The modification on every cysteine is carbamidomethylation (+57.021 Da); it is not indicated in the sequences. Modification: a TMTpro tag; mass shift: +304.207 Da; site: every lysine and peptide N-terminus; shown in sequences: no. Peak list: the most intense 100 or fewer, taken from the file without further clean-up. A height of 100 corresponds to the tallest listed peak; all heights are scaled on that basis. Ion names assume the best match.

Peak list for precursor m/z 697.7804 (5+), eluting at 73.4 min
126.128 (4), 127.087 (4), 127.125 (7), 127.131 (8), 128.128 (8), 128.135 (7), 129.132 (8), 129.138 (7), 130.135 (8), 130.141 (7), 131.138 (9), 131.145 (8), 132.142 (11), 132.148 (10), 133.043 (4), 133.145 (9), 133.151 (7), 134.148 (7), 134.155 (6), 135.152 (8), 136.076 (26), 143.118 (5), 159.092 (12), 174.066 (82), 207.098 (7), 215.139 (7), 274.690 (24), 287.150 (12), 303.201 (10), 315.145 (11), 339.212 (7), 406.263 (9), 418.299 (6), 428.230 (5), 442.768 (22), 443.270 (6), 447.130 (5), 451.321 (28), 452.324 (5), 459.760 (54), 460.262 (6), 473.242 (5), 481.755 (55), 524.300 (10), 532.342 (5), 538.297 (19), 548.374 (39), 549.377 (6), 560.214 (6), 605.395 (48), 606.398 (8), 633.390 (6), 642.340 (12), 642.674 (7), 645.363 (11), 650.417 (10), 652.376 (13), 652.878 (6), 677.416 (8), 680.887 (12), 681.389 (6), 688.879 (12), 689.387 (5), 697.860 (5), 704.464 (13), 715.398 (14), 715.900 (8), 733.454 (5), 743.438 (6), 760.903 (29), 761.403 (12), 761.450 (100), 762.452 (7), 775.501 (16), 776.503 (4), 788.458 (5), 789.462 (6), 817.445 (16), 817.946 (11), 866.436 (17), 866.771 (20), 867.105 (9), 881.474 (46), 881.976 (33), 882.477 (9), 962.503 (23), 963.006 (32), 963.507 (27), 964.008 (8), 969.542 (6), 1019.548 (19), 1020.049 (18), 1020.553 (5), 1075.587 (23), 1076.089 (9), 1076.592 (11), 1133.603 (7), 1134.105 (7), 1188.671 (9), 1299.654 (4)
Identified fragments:
y3	605.40
b13^2+	881.47
y2	548.37
b13^2+ 13C	881.98
b14^2+	963.01
b11^2+	760.90
y1	451.32
b14^2+ 13C	963.51
Y immonium	136.08
y2^2+	274.69
y23^3+	962.50
b5^2+	442.77
b15^2+	1019.55
b15^2+ 13C	1020.05
y5	775.50
b12^2+	817.45
y11-H2O^2+	715.40
y4	704.46
b9^2+	652.38
b11^2+ 13C	761.40
b10^2+	680.89
b12^2+ 13C	817.95
reporter ion	132.14
reporter ion	132.15
y3^2+	303.20
b1	406.26
reporter ion	133.15
reporter ion	131.14
b13^2+ 13C2	882.48
b14^2+ 13C2	964.01
y3 13C	606.40
y11-H2O^2+ 13C	715.90
reporter ion	131.15
reporter ion	127.13
reporter ion	130.14
reporter ion	129.13
reporter ion	135.15
reporter ion	128.13
reporter ion	133.15
reporter ion	129.14
reporter ion	127.13
reporter ion	130.14
reporter ion	128.14
reporter ion	134.15
b17^2+	1133.60
b17^2+ 13C	1134.11
b5^2+ 13C	443.27
reporter ion	134.16
b9^2+ 13C	652.88
b10^2+ 13C	681.39
y2 13C	549.38
int(DCNG)	447.13
b15^2+ 13C2	1020.55
y1 13C	452.32
reporter ion	126.13
y5 13C	776.50
C(cam) immonium	133.04
Best match: TPPQRPPPQGCLQYILDCNGIAVGPK [very high]
Mods: only the fixed ones
Elemental formula: C142[13C]14H252N38[15N]4O43S2
Bonds covered: 16 of 25
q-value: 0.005
From protein: Isoform IIb of Synapsin-2 (Syn2, Q64332-2)
Residues: 449-474

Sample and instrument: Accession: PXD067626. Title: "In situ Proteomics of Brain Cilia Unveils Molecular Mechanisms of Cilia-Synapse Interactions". organism=Mus musculus. Sample details: extract: streptavidin-enriched biotinylated proteins; fraction: fraction 10. Protein digestion was performed with trypsin. Method used for fragmentation: HCD.